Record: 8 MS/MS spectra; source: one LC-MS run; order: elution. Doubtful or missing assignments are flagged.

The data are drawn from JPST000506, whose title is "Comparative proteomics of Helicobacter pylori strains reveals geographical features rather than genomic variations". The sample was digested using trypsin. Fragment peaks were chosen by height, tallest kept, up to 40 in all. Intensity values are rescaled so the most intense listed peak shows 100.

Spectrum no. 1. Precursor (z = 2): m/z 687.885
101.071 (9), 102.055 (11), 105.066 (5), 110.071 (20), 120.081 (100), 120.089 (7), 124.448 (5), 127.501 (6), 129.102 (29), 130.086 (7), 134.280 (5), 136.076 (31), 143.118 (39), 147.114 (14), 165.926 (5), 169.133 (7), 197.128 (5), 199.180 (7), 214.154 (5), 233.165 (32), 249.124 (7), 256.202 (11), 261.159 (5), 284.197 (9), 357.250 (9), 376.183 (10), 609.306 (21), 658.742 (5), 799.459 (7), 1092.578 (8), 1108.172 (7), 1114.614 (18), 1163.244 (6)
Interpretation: FIDLSGLSANPIK
P(correct): 90%
Calculated monoisotopic mass: 1373.7555 Da | Cleavages seen: 5 of 12 | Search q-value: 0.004
Peaks accounted for: F immonium at 120.081, y1-H2O+ at 129.102, y1-NH3+ at 130.086, y1+ at 147.114, a2+ at 233.165, b2+ at 261.159, y3+ at 357.250, b3+ at 376.183, y8+ at 799.459, y11+ at 1114.614

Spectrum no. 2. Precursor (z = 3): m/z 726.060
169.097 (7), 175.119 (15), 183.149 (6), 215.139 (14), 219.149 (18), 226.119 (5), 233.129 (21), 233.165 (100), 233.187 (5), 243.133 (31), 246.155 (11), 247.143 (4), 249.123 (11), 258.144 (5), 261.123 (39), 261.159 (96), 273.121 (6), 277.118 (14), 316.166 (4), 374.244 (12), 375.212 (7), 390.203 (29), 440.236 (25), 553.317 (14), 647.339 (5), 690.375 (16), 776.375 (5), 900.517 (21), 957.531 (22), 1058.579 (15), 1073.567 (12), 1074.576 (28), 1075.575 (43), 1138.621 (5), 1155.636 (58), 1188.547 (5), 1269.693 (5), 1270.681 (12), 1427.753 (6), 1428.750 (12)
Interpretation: IFLEFVSANPTGPLHIGHAR
P(correct): 99%
Calculated monoisotopic mass: 2175.1589 Da | Cleavages seen: 13 of 19 | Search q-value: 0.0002
Peaks accounted for: y1+ at 175.119, int(LE-CO) at 215.139, int(FV-CO) at 219.149, a2+ at 233.165, int(LE) at 243.133, y2+ at 246.155, int(FV) at 247.143, int(EF-CO) at 249.123, int(VSA) at 258.144, b2+ at 261.159, int(SAN) at 273.121, int(EF) at 277.118, b3+ at 374.244, int(FLE) at 390.203, y4+ at 440.236, y5+ at 553.317, y6+ at 690.375, y8+ at 900.517, y9+ at 957.531, y10+ at 1058.579, y11-NH3+ at 1138.621, y11+ at 1155.636, y12+ at 1269.693, y14+ at 1427.753

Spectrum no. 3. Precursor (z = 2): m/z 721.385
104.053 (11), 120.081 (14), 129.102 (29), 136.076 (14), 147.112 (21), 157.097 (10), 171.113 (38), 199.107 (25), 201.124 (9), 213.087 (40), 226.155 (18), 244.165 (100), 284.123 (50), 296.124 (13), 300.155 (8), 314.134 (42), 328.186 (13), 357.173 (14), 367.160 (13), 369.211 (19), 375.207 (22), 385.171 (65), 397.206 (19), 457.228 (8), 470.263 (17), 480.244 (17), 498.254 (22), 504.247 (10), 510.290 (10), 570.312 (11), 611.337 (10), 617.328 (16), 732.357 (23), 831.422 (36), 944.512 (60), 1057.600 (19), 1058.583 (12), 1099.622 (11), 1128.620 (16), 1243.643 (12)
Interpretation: TPDAILVDIEMPK
P(correct): 99%
Calculated monoisotopic mass: 1440.7534 Da | Cleavages seen: 11 of 12 | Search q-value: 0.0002
Peaks accounted for: M immonium at 104.053, y1-H2O+ at 129.102, y1+ at 147.112, a2+ at 171.113, b2+ at 199.107, int(PD) at 213.087, y2-H2O+ at 226.155, y2+ at 244.165, int(PDA) at 284.123, b3-H2O+ at 296.124, int(DAI) at 300.155, b3+ at 314.134, int(LVD) at 328.186, a4+ at 357.173, b4-H2O+ at 367.160, y3+ at 375.207, b4+ at 385.171, int(PDAI) at 397.206, int(VDIE) at 457.228, a5+ at 470.263, b5-H2O+ at 480.244, b5+ at 498.254, y4+ at 504.247, int(PDAIL) at 510.290, b6+ at 611.337, y5+ at 617.328, y6+ at 732.357, y7+ at 831.422, y8+ at 944.512, y9+ at 1057.600, y10+ at 1128.620, y11+ at 1243.643

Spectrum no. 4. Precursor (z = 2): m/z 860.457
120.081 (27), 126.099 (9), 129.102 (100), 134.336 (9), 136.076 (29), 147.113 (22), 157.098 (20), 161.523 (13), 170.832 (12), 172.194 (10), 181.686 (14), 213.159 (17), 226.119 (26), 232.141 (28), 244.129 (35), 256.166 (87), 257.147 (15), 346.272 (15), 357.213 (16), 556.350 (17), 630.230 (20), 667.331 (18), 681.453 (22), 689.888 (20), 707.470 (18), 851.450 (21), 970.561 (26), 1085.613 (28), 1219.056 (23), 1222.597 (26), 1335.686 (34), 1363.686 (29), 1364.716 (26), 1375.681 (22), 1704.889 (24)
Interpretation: DKIDYDIYHVLIGR
P(correct): 90%
Calculated monoisotopic mass: 1718.8992 Da | Cleavages seen: 6 of 13 | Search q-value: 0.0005
Peaks accounted for: Y immonium at 136.076, b2-H2O+ at 226.119, y2+ at 232.141, b2+ at 244.129, b3+ at 357.213, precursor-H2O++ at 851.450, y8+ at 970.561, y9+ at 1085.613, y11+ at 1363.686, b11+ at 1375.681

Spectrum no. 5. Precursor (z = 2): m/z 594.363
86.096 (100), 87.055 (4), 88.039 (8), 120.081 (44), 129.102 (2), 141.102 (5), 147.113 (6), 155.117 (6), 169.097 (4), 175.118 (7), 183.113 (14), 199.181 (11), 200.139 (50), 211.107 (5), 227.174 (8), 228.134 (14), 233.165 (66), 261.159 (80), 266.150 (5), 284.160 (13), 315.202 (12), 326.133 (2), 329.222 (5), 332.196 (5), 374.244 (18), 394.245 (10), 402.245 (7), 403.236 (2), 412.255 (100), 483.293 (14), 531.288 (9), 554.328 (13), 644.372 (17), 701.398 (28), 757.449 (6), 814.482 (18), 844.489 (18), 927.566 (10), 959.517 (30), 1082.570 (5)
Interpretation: LFILFAAPPAK
P(correct): 99%
Calculated monoisotopic mass: 1186.7114 Da | Cleavages seen: 8 of 10 | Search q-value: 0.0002
Peaks accounted for: L/I immonium at 86.096, F immonium at 120.081, y1-H2O+ at 129.102, int(AP-CO) at 141.102, y1+ at 147.113, int(AP) at 169.097, int(IL-CO) at 199.181, y2-H2O+ at 200.139, int(IL) at 227.174, a2+ at 233.165, b2+ at 261.159, int(APP) at 266.150, y3+ at 315.202, int(LFA) at 332.196, b3+ at 374.244, y4-H2O+ at 394.245, int(LFAA) at 403.236, y4+ at 412.255, y5+ at 483.293, y6+ at 554.328, y7+ at 701.398, y8+ at 814.482, y9+ at 927.566
Probable co-eluting peptide: NLDSLLENLR (2+, m/z 593.83): y1+ at 175.118, b2+ at 228.134, y3+ at 402.245, y4+ at 531.288, y5+ at 644.372, y6+ at 757.449, y7+ at 844.489, y8+ at 959.517

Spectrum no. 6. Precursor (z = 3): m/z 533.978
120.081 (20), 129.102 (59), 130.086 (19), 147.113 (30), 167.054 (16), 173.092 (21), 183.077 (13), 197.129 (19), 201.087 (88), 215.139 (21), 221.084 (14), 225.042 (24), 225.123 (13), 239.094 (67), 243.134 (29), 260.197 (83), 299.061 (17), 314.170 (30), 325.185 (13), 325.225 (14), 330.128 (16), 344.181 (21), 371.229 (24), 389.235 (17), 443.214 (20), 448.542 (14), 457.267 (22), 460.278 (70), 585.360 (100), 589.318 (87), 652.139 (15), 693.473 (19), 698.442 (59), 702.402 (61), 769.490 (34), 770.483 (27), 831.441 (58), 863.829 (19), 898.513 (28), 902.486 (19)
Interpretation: KLLTELAELEAEIK
P(correct): 50%
Lower-ranked matches: KLLTELAEIEAEIK, probability 50%
These differ only by I and L, which have the same mass.
Peaks accounted for for the leading candidate: y1-H2O+ at 129.102, y1-NH3+ at 130.086, y1+ at 147.113, int(AE-CO) at 173.092, int(AE-H2O) at 183.077, int(LT-H2O) at 197.129, int(AE) at 201.087, int(LT) at 215.139, int(EL-H2O) at 225.123, int(EL) at 243.134, y2+ at 260.197, int(ELA) at 314.170, int(EAE) at 330.128, int(LTE) at 344.181, y3-H2O+ at 371.229, y3+ at 389.235, int(ELAE) at 443.214, int(LLTE) at 457.267, y4+ at 460.278, b5+ at 585.360, y5+ at 589.318, b6+ at 698.442, y6+ at 702.402, b7+ at 769.490, b7+ isotope at 770.483, y7+ at 831.441, b8+ at 898.513, y8+ at 902.486

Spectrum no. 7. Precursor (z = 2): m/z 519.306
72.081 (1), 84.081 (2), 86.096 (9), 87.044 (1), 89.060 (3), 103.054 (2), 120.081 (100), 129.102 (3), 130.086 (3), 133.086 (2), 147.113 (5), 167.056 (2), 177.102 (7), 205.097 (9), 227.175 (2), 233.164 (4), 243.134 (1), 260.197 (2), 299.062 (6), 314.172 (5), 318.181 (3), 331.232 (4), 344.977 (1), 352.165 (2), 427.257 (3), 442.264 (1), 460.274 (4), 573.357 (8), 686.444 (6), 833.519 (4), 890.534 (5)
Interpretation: FGFLLEALK
P(correct): 99%
Calculated monoisotopic mass: 1036.5957 Da | Cleavages seen: 8 of 8 | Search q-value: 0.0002
Peaks accounted for: K-NH3 immonium at 84.081, L/I immonium at 86.096, F immonium at 120.081, y1-H2O+ at 129.102, y1-NH3+ at 130.086, y1+ at 147.113, a2+ at 177.102, b2+ at 205.097, int(LL) at 227.175, int(LE) at 243.134, y2+ at 260.197, int(LEA) at 314.172, int(GFL) at 318.181, y3+ at 331.232, b3+ at 352.165, int(LLEA) at 427.257, y4-H2O+ at 442.264, y4+ at 460.274, y5+ at 573.357, y6+ at 686.444, y7+ at 833.519, y8+ at 890.534

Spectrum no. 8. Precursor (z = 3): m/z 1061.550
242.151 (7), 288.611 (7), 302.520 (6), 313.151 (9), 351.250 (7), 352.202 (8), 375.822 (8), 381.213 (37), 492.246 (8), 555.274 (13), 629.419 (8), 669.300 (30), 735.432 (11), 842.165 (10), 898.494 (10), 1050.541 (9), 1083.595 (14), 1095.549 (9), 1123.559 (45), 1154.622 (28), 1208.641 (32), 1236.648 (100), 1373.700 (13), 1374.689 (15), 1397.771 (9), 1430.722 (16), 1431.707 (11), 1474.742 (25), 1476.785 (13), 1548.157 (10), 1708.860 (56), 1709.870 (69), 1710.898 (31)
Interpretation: DFSYRPPFIIHTPSQELANAYLLQYAK
P(correct): 90%
Calculated monoisotopic mass: 3181.6237 Da | Cleavages seen: 10 of 26 | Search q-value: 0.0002
Peaks accounted for: int(LQ) at 242.151, int(PSQ) at 313.151, int(IHT) at 352.202, y3+ at 381.213, y4-NH3+ at 492.246, int(PSQEL) at 555.274, b5+ at 669.300, y6+ at 735.432, y7+ at 898.494, b18++ at 1050.541, y9+ at 1083.595, a9+ at 1095.549, b9+ at 1123.559, y10+ at 1154.622, a10+ at 1208.641, b10+ at 1236.648, b11+ at 1373.700, b11+ isotope at 1374.689, b12+ at 1474.742, y15+ at 1708.860, y15+ isotope at 1709.870, y15+ 2nd isotope at 1710.898